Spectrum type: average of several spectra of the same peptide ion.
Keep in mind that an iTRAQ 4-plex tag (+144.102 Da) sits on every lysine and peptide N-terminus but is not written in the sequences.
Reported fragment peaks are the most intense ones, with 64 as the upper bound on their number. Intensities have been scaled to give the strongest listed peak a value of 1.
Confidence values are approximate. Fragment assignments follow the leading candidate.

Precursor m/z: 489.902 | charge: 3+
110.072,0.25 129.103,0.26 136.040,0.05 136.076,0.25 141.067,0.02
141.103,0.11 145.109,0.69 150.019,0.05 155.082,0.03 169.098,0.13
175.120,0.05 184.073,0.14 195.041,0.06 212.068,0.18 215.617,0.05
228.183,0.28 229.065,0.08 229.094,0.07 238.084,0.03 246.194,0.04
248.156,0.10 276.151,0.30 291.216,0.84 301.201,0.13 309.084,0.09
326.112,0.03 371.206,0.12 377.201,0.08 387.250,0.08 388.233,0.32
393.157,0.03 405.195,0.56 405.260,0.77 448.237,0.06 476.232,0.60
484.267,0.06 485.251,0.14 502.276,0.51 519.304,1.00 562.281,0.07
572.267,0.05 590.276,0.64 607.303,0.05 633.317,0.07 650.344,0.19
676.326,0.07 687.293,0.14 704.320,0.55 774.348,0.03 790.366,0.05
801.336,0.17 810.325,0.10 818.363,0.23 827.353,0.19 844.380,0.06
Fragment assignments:
* 291.216 = y1+
* 405.260 = y2+
* 519.304 = y3+
* 650.344 = y4+
* 276.151 = b1+
* 405.195 = b2+
* 476.232 = b3+
* 590.276 = b4+
* 704.320 = b5+
* 818.363 = b6+
* 387.250 = y2-H2O+
* 388.233 = y2-NH3+
* 502.276 = y3-NH3+
* 633.317 = y4-NH3+
* 572.267 = b4-H2O+
* 687.293 = b5-NH3+
* 801.336 = b6-NH3+
* 248.156 = a1+
* 377.201 = a2+
* 448.237 = a3+
* 562.281 = a4+
* 676.326 = a5+
* 790.366 = a6+
* 229.094 = NN internal
* 145.109 = tag ion
Putative peptide: MEANNNMNNK, confident, 99%
Mods: only the fixed ones; Elemental formula: C52[13C]6H98N18[15N]2O20S2; Matched intensity: 73%; Backbone bonds with an ion: 9 of 9

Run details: Sample organism: Plasmodium falciparum. Method used for fragmentation: HCD.